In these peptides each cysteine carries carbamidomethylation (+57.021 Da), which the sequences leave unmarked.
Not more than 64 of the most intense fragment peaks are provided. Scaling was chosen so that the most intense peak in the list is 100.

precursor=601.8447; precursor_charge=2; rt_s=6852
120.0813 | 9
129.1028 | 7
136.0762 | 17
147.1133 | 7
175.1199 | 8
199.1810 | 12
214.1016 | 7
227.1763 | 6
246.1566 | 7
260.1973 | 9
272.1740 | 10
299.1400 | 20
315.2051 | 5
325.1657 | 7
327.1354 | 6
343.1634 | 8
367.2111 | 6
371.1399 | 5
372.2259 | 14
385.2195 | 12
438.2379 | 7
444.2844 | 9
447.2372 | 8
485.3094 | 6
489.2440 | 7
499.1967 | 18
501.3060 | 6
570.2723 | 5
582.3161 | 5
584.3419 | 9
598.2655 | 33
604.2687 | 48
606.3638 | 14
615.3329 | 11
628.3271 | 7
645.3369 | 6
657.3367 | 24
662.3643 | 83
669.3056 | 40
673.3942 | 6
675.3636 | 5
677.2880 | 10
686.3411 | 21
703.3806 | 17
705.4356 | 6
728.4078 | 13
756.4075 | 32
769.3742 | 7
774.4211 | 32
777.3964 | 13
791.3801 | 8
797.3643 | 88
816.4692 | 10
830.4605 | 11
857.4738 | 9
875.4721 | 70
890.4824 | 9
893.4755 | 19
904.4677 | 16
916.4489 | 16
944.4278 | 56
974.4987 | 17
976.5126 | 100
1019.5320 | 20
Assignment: LLTTAW[Dioxidation]LGPAK
Confidence: 0.90
Next best: n/a
Mods: dioxidation on W6 | Monoisotopic mass: 1201.6707 Da | Error: +3.5 ppm | Explained intensity: 25% | Bond coverage: 8 of 10
Explained peaks:
- y1-H2O, 129.1028
- y1, 147.1133
- a2, 199.1810
- b2, 227.1763
- y3, 315.2051
- y4, 372.2259
- y8++, 438.2379
- y5, 485.3094
- y6, 703.3806
- y7, 774.4211
- y8, 875.4721
- y9, 976.5126

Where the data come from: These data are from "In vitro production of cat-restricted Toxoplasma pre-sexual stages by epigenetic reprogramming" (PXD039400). The study's record names Homo sapiens and Toxoplasma gondii RH. Sample conditions: strain: RH AP2XII-1 mAID / AP2XI-2 mAID; material: infected human foreskin fibroblast cells; genotype: AP2XII-1 and AP2XI-2 conditional double knockdown (auxin-inducible degron); treatment: indole-3-acetic acid (AP2 depletion); time: 48 h; medium: DMEM with 10% fetal bovine serum. The proteins underwent trypsin digestion. Mass spectrometer: Q Exactive HF.